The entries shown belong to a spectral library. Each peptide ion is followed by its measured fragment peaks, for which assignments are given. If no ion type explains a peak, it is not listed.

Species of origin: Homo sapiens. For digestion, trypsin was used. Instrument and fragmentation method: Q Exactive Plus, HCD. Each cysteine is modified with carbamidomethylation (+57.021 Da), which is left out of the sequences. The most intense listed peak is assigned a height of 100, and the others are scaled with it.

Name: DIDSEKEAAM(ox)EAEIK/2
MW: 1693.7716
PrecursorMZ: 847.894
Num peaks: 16
102.055 25 immonium E
129.102 100 y1-H2O
130.086 40 y1-NH3
147.113 79 y1
201.123 86 a2
229.118 44 b2
260.197 51 y2
344.143 30 b3
389.241 19 y3
495.230 22 y9-H2O++
807.389 17 y7
815.893 50 precursor-CH4SO++
878.431 29 y8
943.476 28 y9-CH4SO
1007.467 29 y9
1071.564 17 y10-CH4SO
Conf.: near certain

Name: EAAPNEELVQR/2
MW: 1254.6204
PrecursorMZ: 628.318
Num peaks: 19
101.071 25 immonium Q
173.092 30 a2
175.119 92 y1
183.076 19 b2-H2O
201.087 54 b2
212.103 38 PN internal
244.092 14 NE internal
303.177 23 y2
341.147 20 PNE internal
402.246 28 y3
484.247 12 y8-NH3++
492.759 73 y8++
515.328 34 y4
644.371 42 y5
773.412 46 y6
870.434 12 y7-NH3
887.457 52 y7
984.510 100 y8
1055.547 12 y9
Conf.: near certain

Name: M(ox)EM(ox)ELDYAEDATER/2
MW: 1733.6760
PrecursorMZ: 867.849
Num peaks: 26
102.055 11 immonium E
175.119 44 y1
213.086 14 b2-CH4SO
249.090 25 a2
259.074 31 b2-H2O
277.085 62 b2
360.123 28 b3-CH4SO
390.170 15 M(ox)EL internal
405.209 12 y3
406.111 9 b3-H2O
424.120 31 b3
476.246 47 y4
489.164 8 b4-CH4SO
505.196 13 M(ox)ELD internal
553.162 28 b4
574.247 10 y5-NH3
591.274 30 y5
602.245 8 b5-CH4SO
717.276 8 b6-CH4SO
720.319 41 y6
791.352 66 y7
954.416 81 y8
1069.443 100 y9
1182.524 57 y10
1293.565 8 y11-H2O
1311.579 32 y11
Conf.: near certain

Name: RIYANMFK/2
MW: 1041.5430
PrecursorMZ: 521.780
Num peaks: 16
101.108 6 immonium K
104.053 27 immonium M
120.081 100 immonium F
129.102 98 y1-H2O
130.086 37 y1-NH3
136.076 22 immonium Y
147.113 48 y1
294.181 15 y2
433.258 5 b3
504.294 8 b4
601.308 6 b5-NH3
618.335 56 b5
721.381 38 a6
749.377 39 b6
868.448 22 a7
896.442 10 b7
Conf.: near certain

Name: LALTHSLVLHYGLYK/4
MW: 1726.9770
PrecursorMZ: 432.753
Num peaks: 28
110.071 100 immonium H
129.102 34 y1-H2O
130.086 29 y1-NH3
136.076 50 immonium Y
147.113 30 y1
157.133 59 a2
173.128 8 SL-CO internal
185.128 25 b2
201.123 10 SL internal
225.098 7 HS internal
239.114 20 TH internal
310.176 19 y2
334.175 9 YGL internal
390.704 9 y6++
443.915 7 y11+++
444.249 8 y11+++ 13C
471.234 7 LHYG internal
480.281 19 y4
496.783 5 y8++
605.338 6 b6-H2O
623.350 6 b6
643.344 29 y5
665.371 6 y11++
780.404 16 y6
835.504 8 b8
893.486 9 y7
992.557 5 y8
1192.669 7 y10
Conf.: near certain